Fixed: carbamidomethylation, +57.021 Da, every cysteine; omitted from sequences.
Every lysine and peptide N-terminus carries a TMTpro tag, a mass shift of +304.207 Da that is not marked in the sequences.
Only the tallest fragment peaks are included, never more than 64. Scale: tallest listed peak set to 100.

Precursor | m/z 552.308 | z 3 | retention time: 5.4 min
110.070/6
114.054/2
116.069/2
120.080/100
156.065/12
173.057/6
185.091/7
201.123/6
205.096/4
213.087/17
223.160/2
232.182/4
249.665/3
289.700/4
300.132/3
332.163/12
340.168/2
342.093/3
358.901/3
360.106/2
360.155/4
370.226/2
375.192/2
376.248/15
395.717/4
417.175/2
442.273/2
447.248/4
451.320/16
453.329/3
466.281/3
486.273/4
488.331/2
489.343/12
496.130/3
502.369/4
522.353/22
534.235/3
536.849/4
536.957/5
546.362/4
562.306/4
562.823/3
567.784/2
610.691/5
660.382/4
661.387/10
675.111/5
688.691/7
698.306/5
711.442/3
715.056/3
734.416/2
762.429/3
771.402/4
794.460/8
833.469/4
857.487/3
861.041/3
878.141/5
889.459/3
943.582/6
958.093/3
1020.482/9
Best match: ALGDEDDLAK
Match probability: 99%
Chemical formula: C59[13C]14H121N13[15N]4O25 | Explained intensity: 22% | Backbone bonds with an ion: 7 of 9 | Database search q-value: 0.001
Peak assignments:
ion	m/z
int(DED-H2O)	342.093
int(DED)	360.106
b1	376.248
y1	451.320
b2	489.343
y2	522.353
b3	546.362
b4	661.387
b7	1020.482

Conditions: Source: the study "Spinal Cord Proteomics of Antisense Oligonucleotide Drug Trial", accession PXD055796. The sample material stems from Homo sapiens. Experimental condition: run type: fraction series; material: spinal cord tissue; extract: high-pH reversed-phase peptide fraction; fraction: 49. Proteins were cut into peptides with trypsin. MS instrument: Orbitrap Astral | fragmentation: HCD.